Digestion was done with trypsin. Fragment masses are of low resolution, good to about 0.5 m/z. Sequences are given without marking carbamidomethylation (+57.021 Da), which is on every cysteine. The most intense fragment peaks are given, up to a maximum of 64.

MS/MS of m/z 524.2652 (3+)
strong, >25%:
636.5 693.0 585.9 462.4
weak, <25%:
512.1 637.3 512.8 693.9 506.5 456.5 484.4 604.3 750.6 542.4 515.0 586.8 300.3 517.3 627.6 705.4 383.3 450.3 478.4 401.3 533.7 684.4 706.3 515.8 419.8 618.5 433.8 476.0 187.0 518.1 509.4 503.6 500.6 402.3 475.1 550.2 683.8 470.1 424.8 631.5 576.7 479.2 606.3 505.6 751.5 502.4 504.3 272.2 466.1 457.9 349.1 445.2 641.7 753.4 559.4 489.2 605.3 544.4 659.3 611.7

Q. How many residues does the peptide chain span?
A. Length: 14 residues.

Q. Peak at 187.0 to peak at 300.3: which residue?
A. The step is 113.3; leucine or isoleucine (L/I) has residue mass 113.1 and matches it.

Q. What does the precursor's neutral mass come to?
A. Applying (m/z − 1.00728) × 3 yields 1569.774 Da.

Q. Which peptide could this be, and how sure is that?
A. ADITSQHITSDLNR
Confidence: 0.99

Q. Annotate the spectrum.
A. 636.5 y11^2, 693.0 y12^2, 585.9 y10^2, 462.4 y12^3, 484.4 b9^2, 604.3 y5, 750.6 y13^2, 542.4 y9^2, 300.3 b3, 517.3 y4, 705.4 y6, 478.4 y8^2, 433.8 b8^2, 187.0 b2, 605.3 y5+i

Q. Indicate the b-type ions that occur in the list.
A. b2, b3, b8 and b9.